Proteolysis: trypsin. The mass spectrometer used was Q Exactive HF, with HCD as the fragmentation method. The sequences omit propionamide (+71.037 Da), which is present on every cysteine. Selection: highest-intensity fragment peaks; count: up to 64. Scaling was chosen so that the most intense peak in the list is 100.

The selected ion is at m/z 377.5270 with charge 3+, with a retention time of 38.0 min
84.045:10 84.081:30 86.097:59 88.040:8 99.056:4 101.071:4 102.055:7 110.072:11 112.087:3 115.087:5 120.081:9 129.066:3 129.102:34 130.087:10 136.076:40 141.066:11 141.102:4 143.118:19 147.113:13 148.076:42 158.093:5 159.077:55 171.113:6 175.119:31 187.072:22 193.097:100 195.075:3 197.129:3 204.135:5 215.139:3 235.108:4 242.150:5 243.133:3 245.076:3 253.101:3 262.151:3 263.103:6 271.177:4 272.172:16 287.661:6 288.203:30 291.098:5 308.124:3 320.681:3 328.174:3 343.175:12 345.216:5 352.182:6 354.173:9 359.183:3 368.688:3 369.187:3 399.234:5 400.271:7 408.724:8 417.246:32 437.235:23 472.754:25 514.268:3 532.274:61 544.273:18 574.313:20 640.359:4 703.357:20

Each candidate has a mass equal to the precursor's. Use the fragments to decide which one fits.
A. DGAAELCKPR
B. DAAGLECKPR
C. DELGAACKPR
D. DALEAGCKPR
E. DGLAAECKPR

B, which is DAAGLECKPR. b and y ions matched to peaks: 6 for A, 11 for B, 6 for C, 7 for D and 7 for E.

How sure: very high
Ion assignments: 84.045 immonium E-H2O, 84.081 immonium K-NH3, 86.097 immonium L/I, 88.040 a1, 102.055 immonium E, 112.087 immonium R-NH3, 158.093 y1-NH3, 159.077 a2, 175.119 y1, 187.072 b2, 242.150 internal AGL, 272.172 y2, 287.661 y4(2+), 343.175 y5-H2O(2+), 352.182 y5(2+), 400.271 y3, 408.724 y6(2+), 437.235 y7(2+), 472.754 y8(2+), 574.313 y4, 703.357 y5